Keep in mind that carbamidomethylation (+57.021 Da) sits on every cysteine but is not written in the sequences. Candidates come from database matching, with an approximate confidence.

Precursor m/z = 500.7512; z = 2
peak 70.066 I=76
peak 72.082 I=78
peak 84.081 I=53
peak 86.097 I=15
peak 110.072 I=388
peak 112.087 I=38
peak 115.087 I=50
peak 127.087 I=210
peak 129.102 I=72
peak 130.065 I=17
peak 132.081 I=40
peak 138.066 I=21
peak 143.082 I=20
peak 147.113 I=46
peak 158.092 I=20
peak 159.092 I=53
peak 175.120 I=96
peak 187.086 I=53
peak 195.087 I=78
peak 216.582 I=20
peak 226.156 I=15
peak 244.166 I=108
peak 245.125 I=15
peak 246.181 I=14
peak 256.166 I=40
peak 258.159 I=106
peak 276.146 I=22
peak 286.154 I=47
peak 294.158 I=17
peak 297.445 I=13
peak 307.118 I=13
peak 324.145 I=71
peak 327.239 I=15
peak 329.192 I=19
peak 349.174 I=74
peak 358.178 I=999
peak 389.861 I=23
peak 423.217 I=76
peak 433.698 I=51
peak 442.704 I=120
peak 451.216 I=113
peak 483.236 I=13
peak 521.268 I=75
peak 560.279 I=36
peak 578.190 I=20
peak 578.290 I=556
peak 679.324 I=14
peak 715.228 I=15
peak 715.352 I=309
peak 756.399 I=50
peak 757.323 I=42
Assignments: 175.120 = y(1) +R, 521.268 = y(5), 578.290 = y(6) +G, 715.352 = y(7) +H, 358.178 = y(7)(2+), 451.216 = y(8)(2+) +W, 286.154 = b(2) +VW, 423.217 = b(3) +H, 158.092 = y(1)-NH3, 245.125 = y(2)-NH3, 560.279 = y(6)-H2O, 349.174 = y(7)-H2O(2+), 442.704 = y(8)-NH3(2+), 258.159 = a(2), 195.087 = HG internal, 324.145 = WH internal, 72.082 = imm. V, 110.072 = imm. H, 112.087 = imm. R-NH3, 159.092 = imm. W
Top candidate: VWHGSATSR, probability 0.99
Monoisotopic mass: 999.4886 Da
Mass error: -0.8 ppm
Intensity explained: 74%
Cleavages seen: 5 of 8
Residues the ladder does not order: S5-S8

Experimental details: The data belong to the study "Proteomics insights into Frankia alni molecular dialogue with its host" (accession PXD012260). Organism(s): Frankia alni ACN14a. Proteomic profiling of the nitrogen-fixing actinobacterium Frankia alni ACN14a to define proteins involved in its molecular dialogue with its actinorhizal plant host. Sample conditions: strain: ACN14a. enzyme=trypsin. The experiment used Q Exactive as its mass spectrometer.